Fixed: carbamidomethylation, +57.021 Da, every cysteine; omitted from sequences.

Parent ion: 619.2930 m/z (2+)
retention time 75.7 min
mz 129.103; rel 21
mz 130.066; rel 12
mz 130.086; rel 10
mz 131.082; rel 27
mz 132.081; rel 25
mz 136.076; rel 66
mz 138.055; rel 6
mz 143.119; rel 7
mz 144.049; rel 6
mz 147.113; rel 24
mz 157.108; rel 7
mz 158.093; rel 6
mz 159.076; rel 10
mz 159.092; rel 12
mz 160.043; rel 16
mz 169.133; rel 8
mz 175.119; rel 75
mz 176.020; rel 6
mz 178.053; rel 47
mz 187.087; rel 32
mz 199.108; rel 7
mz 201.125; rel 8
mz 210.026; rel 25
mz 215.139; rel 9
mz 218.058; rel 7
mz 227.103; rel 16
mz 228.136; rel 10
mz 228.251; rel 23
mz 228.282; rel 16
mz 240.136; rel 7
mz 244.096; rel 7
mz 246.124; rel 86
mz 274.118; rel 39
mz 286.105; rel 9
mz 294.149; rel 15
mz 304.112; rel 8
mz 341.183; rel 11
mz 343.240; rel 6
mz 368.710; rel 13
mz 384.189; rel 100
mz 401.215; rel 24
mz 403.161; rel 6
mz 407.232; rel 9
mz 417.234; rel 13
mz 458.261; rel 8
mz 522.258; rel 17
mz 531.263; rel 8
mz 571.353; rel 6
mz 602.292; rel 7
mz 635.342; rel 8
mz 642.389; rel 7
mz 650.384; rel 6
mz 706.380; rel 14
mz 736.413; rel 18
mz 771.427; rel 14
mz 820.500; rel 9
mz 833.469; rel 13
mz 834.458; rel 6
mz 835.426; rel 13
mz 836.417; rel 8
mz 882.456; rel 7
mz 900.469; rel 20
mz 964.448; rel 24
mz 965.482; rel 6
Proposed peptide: SWEEAIDLM(+15.99)K
Estimated confidence: 0.99
Molecular formula: C54H84N12O19S; Calculated monoisotopic mass: 1236.5696 Da; Mass error: +1.5 ppm; Intensity explained: 28%; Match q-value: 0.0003; Observed mass: 1236.571 Da
Peak labels: 129.103 [y1-H2O] | 130.086 [y1-NH3] | 147.113 [y1] | 159.092 [immonium W] | 246.124 [a2] | 274.118 [b2] | 294.149 [y2] | 403.161 [b3] | 407.232 [y3] | 458.261 [y4-CH4SO] | 522.258 [y4] | 635.342 [y5] | 706.380 [y6] | 771.427 [y7-CH4SO] | 835.426 [y7] | 900.469 [y8-CH4SO]

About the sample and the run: This sample is of Temnothorax nylanderi origin. Proteolysis was carried out with trypsin. Fragmentation was carried out by HCD, with Q Exactive HF as the instrument.